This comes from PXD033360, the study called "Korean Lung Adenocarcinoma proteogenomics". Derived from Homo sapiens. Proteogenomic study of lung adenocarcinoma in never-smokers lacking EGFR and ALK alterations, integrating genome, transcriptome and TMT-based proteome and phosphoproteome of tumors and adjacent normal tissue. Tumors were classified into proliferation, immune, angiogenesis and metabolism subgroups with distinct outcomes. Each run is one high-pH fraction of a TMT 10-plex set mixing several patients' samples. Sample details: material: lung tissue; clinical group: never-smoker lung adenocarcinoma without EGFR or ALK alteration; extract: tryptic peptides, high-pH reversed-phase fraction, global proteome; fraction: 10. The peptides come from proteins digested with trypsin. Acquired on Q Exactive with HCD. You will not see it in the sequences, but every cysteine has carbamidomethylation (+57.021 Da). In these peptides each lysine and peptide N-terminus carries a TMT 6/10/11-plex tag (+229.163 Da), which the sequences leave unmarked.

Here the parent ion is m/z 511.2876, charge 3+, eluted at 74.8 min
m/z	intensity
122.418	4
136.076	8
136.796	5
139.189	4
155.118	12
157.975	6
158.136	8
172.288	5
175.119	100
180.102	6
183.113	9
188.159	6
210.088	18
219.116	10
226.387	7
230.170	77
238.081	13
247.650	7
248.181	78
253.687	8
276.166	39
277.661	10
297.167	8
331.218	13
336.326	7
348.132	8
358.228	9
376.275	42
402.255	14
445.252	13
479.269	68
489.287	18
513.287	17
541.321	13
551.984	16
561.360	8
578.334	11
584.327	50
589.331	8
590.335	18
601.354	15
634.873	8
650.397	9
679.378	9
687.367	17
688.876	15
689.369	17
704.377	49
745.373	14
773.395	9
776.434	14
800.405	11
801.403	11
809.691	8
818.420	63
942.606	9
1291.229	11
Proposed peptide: TASTNNIAQARR
Reliability: 0.99
Alternative assignments: none found
Modified residues: only the fixed ones; Molecular formula: C59[13C]4H111N22[15N]O21; Precursor error: -1.3 ppm; Taxon: Homo sapiens; Precursor neutral mass: 1530.841 Da; Order taken from the database: A8-R11
Explained peaks: 175.119 = y1; 601.354 = y5; 331.218 = b1; 402.255 = b2; 489.287 = b3; 590.335 = b4; 704.377 = b5; 818.420 = b6; 679.378 = b11²⁺; 513.287 = y4-NH3; 584.327 = y5-NH3; 800.405 = b6-H2O; 230.170 = cleaved tag; 801.403 = b6-H2O 13C